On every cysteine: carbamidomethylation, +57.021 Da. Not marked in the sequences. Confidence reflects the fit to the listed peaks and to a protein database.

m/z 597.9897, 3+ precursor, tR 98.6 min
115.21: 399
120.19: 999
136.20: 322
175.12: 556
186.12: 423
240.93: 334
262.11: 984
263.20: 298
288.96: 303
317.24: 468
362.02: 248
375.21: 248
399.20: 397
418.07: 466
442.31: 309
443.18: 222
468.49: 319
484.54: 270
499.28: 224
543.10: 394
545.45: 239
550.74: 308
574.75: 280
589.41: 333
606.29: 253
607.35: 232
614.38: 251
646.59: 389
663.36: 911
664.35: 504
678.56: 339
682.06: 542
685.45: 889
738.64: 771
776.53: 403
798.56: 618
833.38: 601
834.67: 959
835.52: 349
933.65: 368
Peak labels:
y(7)	685.45
y(15)²⁺	738.64
y(8)	798.56
y(1)	175.12
y(14)²⁺	682.06
b(3)	317.24
b(2)	186.12
b(1)	115.21
y(13)²⁺	646.59
y(9)²⁺	468.49
y(4)	442.31
y(6)	614.38
b(11)-H2O²⁺	545.45
Ranked matches:
- [Carbamyl]-AAMLAGAVEHLAATPGIR - very likely, 85%
Molecular formula: C77H130N24O23S | Mass error: +0.6 ppm | Explained intensity: 35% | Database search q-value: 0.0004 | From protein: 2-amino-4-hydroxy-6-hydroxymethyldihydropteridine pyrophosphokinase (folK, A0AAX3WJY3) | Species: Methylorubrum extorquens | Neutral mass: 1790.947 Da | Residues the ladder does not order: G6-E9, A13-T14, P15-I17

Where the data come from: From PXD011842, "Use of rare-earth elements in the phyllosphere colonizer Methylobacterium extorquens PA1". The sample was obtained from Methylorubrum extorquens PA1. Recorded for this sample: strain: PA1; material: bacterial cells. Digested with trypsin. Fragmentation: HCD; instrument: Orbitrap Fusion. Fragment masses are of low resolution, good to about 0.5 m/z.